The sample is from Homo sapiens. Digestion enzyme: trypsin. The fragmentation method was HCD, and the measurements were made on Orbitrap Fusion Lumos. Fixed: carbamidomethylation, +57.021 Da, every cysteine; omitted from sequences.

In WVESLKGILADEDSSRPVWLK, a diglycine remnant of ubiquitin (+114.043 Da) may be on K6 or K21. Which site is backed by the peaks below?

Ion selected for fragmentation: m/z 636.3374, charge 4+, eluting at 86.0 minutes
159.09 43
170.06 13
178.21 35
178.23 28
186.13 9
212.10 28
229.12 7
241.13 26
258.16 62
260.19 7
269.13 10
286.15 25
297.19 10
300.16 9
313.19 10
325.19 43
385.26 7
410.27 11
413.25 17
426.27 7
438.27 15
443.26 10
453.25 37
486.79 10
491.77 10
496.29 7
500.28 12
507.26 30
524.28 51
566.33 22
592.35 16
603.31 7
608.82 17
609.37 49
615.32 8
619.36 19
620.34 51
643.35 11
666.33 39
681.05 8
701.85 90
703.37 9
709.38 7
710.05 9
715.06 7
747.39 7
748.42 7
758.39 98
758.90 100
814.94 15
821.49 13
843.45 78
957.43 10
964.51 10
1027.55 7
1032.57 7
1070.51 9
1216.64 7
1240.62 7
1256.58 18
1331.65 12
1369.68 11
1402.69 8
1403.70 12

Putting the modification on K6 matches y12^2+ at 701.85, y13^2+ at 758.39 and y15^2+ at 843.45; putting it on K21 does not. The modification resides on K6; written in full, WVESLK(+114.04)GILADEDSSRPVWLK.

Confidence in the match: 99%
Peak annotations: 159.09 (imm. W) | 229.12 (int(VE)) | 258.16 (a2) | 260.19 (y2) | 286.15 (b2) | 300.16 (int(K(+114.04)G)) | 313.19 (y5-NH3^2+) | 413.25 (int(LK(+114.04)G)) | 443.26 (y7^2+) | 486.79 (y8^2+) | 496.29 (int(PVWL)) | 500.28 (int(SLK(+114.04)G)) | 608.82 (y10^2+) | 615.32 (b5) | 643.35 (y16^3+) | 666.33 (y11^2+) | 681.05 (y17^3+) | 701.85 (y12^2+) | 710.05 (y18^3+) | 758.39 (y13^2+) | 758.90 (y13^2+ isotope) | 814.94 (y14^2+) | 843.45 (y15^2+) | 964.51 (y16^2+) | 1027.55 (b8) | 1216.64 (y10) | 1331.65 (y11) | 1402.69 (y12) | 1403.70 (y12 isotope)